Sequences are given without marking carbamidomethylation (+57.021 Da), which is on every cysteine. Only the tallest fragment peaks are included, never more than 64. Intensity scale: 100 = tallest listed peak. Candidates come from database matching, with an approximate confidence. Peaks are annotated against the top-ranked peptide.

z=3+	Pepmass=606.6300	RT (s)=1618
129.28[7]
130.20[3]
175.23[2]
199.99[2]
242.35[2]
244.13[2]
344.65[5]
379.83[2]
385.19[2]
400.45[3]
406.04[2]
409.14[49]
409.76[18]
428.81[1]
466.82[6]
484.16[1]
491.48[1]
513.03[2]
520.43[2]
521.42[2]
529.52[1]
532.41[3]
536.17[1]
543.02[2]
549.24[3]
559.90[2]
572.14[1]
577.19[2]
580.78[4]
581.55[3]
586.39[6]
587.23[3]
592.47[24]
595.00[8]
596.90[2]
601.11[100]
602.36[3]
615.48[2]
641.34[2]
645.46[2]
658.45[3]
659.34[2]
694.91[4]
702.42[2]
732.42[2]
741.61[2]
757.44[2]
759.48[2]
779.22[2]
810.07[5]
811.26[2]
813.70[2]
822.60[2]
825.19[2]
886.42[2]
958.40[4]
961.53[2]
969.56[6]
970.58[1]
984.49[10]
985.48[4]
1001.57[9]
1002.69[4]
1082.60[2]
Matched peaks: 532.41: y5, 409.14: y7++, 466.82: y8++, 580.78: y10++, 645.46: y11++, 694.91: y12++, 810.07: y14++, 658.45: b5, 1001.57: b8, 822.60: b14++, 400.45: y7-H2O++, 984.49: b8-NH3, 601.11: precursor-H2O+++, 985.48: b8-NH3 isotope, 1002.69: b8 isotope
Candidate: [Carbamyl]-RTEVEVEDERGNVSR
Conf.: fair, 75%
Other possibilities: something unlisted, speculative, 25%
Measured neutral mass: 1816.868 Da

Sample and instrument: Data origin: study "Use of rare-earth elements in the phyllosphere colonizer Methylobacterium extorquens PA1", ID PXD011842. Species sampled: Methylorubrum extorquens PA1. The sample: strain: PA1; material: bacterial cells; setting: in planta (Arabidopsis thaliana phyllosphere). Proteolytic enzyme: trypsin. Acquisition: HCD on Orbitrap Fusion. MS2 resolution: low (0.5 m/z tolerance).